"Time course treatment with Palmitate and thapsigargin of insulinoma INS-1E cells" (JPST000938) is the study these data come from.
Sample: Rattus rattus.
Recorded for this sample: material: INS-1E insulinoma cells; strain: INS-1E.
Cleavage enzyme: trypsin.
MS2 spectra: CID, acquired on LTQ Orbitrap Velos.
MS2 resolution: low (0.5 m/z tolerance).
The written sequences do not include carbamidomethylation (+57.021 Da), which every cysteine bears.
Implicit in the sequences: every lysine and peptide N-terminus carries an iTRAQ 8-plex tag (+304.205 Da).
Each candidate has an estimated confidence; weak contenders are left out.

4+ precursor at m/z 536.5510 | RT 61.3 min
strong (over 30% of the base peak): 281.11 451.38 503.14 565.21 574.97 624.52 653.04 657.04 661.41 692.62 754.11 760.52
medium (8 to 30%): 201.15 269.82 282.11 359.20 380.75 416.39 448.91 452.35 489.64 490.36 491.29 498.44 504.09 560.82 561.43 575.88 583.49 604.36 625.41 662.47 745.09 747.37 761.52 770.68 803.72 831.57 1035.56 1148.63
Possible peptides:
- ADIGVAM[Oxidation]GIVGSDVSK | 0.99
Formula: C78[13C]14H159N23[15N]2O30S
Calculated monoisotopic mass: 2142.1816 Da
Matched intensity: 74%
Backbone bonds with an ion: 13 of 15
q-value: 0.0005
Measured neutral mass: 2142.175 Da
Matched peaks: 269.82 [y2²⁺]; 380.75 [b5²⁺]; 416.39 [b6²⁺]; 448.91 [y6²⁺]; 451.38 [y1]; 452.35 [y1 iso1]; 491.29 [b2]; 498.44 [y7²⁺]; 574.97 [b9²⁺]; 583.49 [y9²⁺]; 604.36 [b3]; 624.52 [b10²⁺]; 653.04 [b11²⁺]; 657.04 [y10²⁺]; 661.41 [b4]; 662.47 [b4 iso1]; 692.62 [y11²⁺]; 745.09 [b13-H2O²⁺]; 754.11 [b13²⁺]; 760.52 [b5]; 761.52 [b5 iso1]; 770.68 [y13²⁺]; 803.72 [b14²⁺]; 831.57 [b6]; 1035.56 [b8]; 1148.63 [b9]